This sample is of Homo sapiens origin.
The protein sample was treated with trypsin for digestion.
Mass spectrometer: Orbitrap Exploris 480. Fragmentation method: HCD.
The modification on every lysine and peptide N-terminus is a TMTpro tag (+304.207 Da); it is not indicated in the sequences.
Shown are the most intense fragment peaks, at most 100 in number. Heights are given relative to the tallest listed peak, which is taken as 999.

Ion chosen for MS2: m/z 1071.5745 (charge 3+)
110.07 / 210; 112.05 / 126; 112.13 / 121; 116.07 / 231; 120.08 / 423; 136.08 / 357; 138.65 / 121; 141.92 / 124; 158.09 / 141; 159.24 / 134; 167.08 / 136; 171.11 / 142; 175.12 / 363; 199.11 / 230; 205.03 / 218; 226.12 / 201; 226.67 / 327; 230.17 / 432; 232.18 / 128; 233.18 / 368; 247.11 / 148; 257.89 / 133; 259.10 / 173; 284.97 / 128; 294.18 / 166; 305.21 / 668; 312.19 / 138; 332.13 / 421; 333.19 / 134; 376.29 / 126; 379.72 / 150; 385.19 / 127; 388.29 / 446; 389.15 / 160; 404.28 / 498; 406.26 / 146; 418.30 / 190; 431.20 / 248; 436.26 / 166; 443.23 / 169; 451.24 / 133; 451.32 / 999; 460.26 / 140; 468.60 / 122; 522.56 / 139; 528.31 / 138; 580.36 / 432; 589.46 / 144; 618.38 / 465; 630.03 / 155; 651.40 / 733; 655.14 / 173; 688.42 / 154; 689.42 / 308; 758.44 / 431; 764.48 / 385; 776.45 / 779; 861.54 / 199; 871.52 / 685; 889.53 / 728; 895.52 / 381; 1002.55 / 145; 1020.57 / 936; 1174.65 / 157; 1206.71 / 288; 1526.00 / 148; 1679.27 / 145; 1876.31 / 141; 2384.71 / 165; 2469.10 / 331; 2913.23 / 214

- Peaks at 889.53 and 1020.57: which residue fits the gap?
  Difference 131.04, in line with methionine (M) (residue mass 131.04).

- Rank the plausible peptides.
  VVDASIMPSM[Oxidation]VSGNLNAPTIMIAEK, 99%

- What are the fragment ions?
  {"171.11": "int. PT-CO", "199.11": "int. PT", "247.11": "int. M[Oxidation]V", "259.10": "int. SGN", "294.18": "int. PTI-H2O", "305.21": "whole tag", "312.19": "int. PTI", "332.13": "int. PSM[Oxidation]", "376.29": "a1", "404.28": "b1", "431.20": "int. PSM[Oxidation]V", "443.23": "int. PTIM", "451.32": "y1", "580.36": "y2", "618.38": "b3", "651.40": "y3", "689.42": "b4", "758.44": "b5-H2O", "764.48": "y4", "776.45": "b5", "861.54": "a6", "871.52": "b6-H2O", "889.53": "b6", "895.52": "y5", "1020.57": "b7", "1206.71": "y8"}

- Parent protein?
  Choline dehydrogenase, mitochondrial (CHDH, Q8NE62), residues 542 to 566.

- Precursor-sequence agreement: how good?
  Calc. m/z 1071.5790, error -4.2 ppm.

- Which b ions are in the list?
  b1, b3, b4, b5, b6 and b7.

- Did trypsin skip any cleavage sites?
  It has none.